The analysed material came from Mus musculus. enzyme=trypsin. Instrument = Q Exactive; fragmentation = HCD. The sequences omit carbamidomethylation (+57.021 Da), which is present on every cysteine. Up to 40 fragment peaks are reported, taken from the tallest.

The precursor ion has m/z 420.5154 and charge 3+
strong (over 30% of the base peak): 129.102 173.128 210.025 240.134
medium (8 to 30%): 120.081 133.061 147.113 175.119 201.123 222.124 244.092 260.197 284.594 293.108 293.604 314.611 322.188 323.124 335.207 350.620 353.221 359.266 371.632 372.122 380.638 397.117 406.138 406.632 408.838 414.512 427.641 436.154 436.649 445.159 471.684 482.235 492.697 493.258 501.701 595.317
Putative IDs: {"EKIEDNGNFR with a calcium ion in place of two protons (+37.947 Da); the site is not settled": "probable, 90%"}
Assigned peaks: 120.08 -> Imm-F, 175.12 -> y1+, 240.13 -> b2-H2O+, 322.19 -> y2+, 353.22 -> b3-H2O+, 371.63 -> y6-H2O++, 372.12 -> y6-NH3++, 380.64 -> y6++, 414.51 -> prec-H2O+++, 436.15 -> y7-H2O++, 436.65 -> y7-NH3++, 445.16 -> y7++, 492.70 -> y8-H2O++, 501.70 -> y8++